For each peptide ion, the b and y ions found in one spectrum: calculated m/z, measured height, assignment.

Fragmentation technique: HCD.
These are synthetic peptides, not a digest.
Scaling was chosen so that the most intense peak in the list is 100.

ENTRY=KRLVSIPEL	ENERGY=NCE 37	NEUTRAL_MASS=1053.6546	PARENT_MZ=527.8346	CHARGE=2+
132.102  20 (y1)
261.145  12 (y2)
285.203  7 (b2)
292.698  3 (b5^2)
349.240  4 (b6^2)
358.197  78 (y3)
397.766  3 (b7^2)
398.287  5 (b3)
471.281  2 (y4)
497.356  10 (b4)
584.388  46 (b5)
697.472  100 (b6)
923.567  25 (b8)

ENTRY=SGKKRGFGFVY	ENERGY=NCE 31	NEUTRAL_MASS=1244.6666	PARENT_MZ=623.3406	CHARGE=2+
182.081  14 (y1)
273.156  1 (b3)
281.150  10 (y2)
381.224  2 (b7^2)
409.735  4 (b8^2)
483.269  63 (b9^2)
532.804  100 (b10^2)
551.314  3 (y9^2)
557.352  2 (b5)
579.825  2 (y10^2)
761.442  4 (b7)
818.463  5 (b8)
845.430  3 (y7)
965.532  17 (b9)
973.525  4 (y8)
1064.600  5 (b10)

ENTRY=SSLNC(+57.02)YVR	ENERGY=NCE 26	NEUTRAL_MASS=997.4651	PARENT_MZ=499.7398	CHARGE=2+
175.071  19 (b2)
175.119  13 (y1)
274.187  8 (y2)
288.155  5 (b3)
299.144  3 (y4^2)
356.166  8 (y5^2)
402.198  7 (b4)
412.708  33 (y6^2)
437.251  18 (y3)
456.224  8 (y7^2)
562.229  2 (b5)
597.281  44 (y4)
711.324  100 (y5)
824.408  36 (y6)
911.440  3 (y7)

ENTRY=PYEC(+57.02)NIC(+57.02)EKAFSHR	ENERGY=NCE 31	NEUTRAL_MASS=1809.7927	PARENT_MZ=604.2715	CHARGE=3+
175.119  30 (y1)
261.123  40 (b2)
312.178  6 (y2)
373.209  4 (y6^2)
390.166  15 (b3)
399.210  17 (y3)
517.745  13 (y8^2)
546.278  36 (y4)
574.287  9 (y9^2)
617.315  57 (y5)
631.309  16 (y10^2)
664.240  10 (b5)
711.324  46 (y11^2)
775.846  100 (y12^2)
777.324  9 (b6)
857.377  98 (y13^2)
874.453  18 (y7)
1034.484  33 (y8)
1066.397  3 (b8)
1147.568  5 (y9)
1261.611  5 (y10)

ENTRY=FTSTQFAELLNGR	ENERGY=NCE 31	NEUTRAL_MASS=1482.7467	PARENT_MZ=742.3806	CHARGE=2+
175.119  4 (y1)
232.140  12 (y2)
249.123  32 (b2)
336.155  1 (b3)
346.183  29 (y3)
437.203  4 (b4)
459.267  29 (y4)
524.283  2 (y9^2)
565.262  8 (b5)
572.352  34 (y5)
574.807  2 (y10^2)
701.394  43 (y6)
712.330  4 (b6)
772.431  86 (y7)
783.367  1 (b7)
919.500  100 (y8)
1047.558  37 (y9)
1148.606  20 (y10)
1235.638  40 (y11)
1336.686  5 (y12)

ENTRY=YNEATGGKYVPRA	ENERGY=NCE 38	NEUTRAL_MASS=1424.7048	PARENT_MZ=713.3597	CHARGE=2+
246.156  5 (y2)
278.114  96 (b2)
343.209  66 (y3)
367.221  4 (y6^2)
395.732  3 (y7^2)
407.156  40 (b3)
424.243  11 (y8^2)
442.277  28 (y4)
474.767  21 (y9^2)
478.193  4 (b4)
510.285  13 (y10^2)
574.807  9 (y11^2)
605.341  54 (y5)
631.828  9 (y12^2)
733.436  12 (y6)
790.457  27 (y7)
821.379  2 (b8)
847.478  91 (y8)
948.526  100 (y9)
984.442  2 (b9)
1019.563  59 (y10)
1083.510  1 (b10)
1148.606  29 (y11)
1262.649  8 (y12)

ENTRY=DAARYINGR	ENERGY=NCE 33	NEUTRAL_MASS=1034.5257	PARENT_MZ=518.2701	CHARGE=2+
175.119  13 (y1)
187.071  13 (b2)
232.140  16 (y2)
258.108  4 (b3)
346.183  7 (y3)
414.210  7 (b4)
425.238  4 (y7^2)
459.267  11 (y4)
460.757  100 (y8^2)
577.273  6 (b5)
622.331  24 (y5)
690.357  11 (b6)
804.400  6 (b7)
861.421  6 (b8)

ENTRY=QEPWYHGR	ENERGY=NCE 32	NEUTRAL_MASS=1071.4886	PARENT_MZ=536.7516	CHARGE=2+
175.119  5 (y1)
232.140  11 (y2)
258.108  11 (b2)
359.675  4 (y5^2)
369.199  21 (y3)
408.201  52 (y6^2)
532.263  39 (y4)
718.342  22 (y5)
815.395  100 (y6)
944.437  2 (y7)

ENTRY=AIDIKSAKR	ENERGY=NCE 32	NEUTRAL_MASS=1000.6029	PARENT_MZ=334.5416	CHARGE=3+
175.119  47 (y1)
185.128  4 (b2)
231.145  2 (y4^2)
295.193  24 (y5^2)
300.155  2 (b3)
303.214  6 (y2)
351.735  14 (y6^2)
374.251  13 (y3)
409.248  10 (y7^2)
461.283  100 (y4)
465.790  2 (y8^2)
589.378  70 (y5)
702.462  5 (y6)
817.489  7 (y7)

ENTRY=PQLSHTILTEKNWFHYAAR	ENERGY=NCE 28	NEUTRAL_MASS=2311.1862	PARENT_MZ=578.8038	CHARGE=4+
175.119  8 (y1)
226.119  40 (b2)
282.150  16 (b5^2)
309.161  12 (y5^2)
317.193  8 (y3)
332.674  56 (b6^2)
339.203  8 (b3)
389.216  28 (b7^2)
445.758  12 (b8^2)
474.902  8 (y11^3)
480.257  40 (y4)
496.282  4 (b9^2)
512.597  8 (y12^3)
532.757  12 (y8^2)
550.291  16 (y13^3)
563.294  16 (b5)
583.974  16 (y14^3)
596.804  24 (y9^2)
617.315  44 (y5)
629.660  12 (y15^3)
658.671  20 (y16^3)
661.325  20 (y10^2)
664.341  12 (b6)
696.366  56 (y17^3)
711.849  72 (y11^2)
713.365  12 (b18^3)
739.052  28 (y18^3)
764.384  20 (y6)
768.391  100 (y12^2)
774.912  4 (b13^2)
777.425  12 (b7)
824.933  28 (y13^2)
875.457  16 (y14^2)
950.463  8 (y7)
1064.506  12 (y8)

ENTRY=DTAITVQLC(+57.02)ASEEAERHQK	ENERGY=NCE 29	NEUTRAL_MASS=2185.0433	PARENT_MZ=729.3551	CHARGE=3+
147.113  12 (y1)
217.082  5 (b2)
288.119  5 (b3)
401.203  2 (b4)
502.251  1 (b5)
568.331  2 (y4)
592.786  1 (y10^2)
672.802  3 (y11^2)
697.374  5 (y5)
729.378  100 (b7)
793.373  10 (y13^2)
842.907  10 (y14^2)
893.431  23 (y15^2)
897.454  2 (y7)
949.973  8 (y16^2)
985.492  6 (y17^2)
1184.565  2 (y10)

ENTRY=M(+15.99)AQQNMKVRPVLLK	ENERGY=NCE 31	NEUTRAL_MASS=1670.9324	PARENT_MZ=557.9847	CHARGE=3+
147.113  96 (y1)
219.080  35 (b2)
260.197  26 (y2)
347.138  19 (b3)
363.255  5 (y6^2)
373.281  7 (y3)
412.789  8 (y7^2)
476.837  4 (y8^2)
542.357  9 (y9^2)
569.402  10 (y5)
599.379  40 (y10^2)
650.337  15 (b11^2)
663.408  86 (y11^2)
706.879  50 (b12^2)
725.503  7 (y6)
727.437  100 (y12^2)
762.956  76 (y13^2)
824.572  9 (y7)
952.667  4 (y8)
1197.750  5 (y10)

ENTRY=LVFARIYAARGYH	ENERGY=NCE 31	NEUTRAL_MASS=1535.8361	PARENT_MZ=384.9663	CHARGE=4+
156.077  36 (y1)
213.160  5 (b2)
319.140  2 (y2)
337.672  1 (y6^2)
376.162  2 (y3)
393.212  6 (y10^3)
419.204  3 (y7^2)
442.235  100 (y11^3)
475.258  29 (y12^3)
553.796  4 (y9^2)
589.315  21 (y10^2)
603.300  5 (y5)
662.849  32 (y11^2)
674.337  6 (y6)
837.400  4 (y7)
950.484  2 (y8)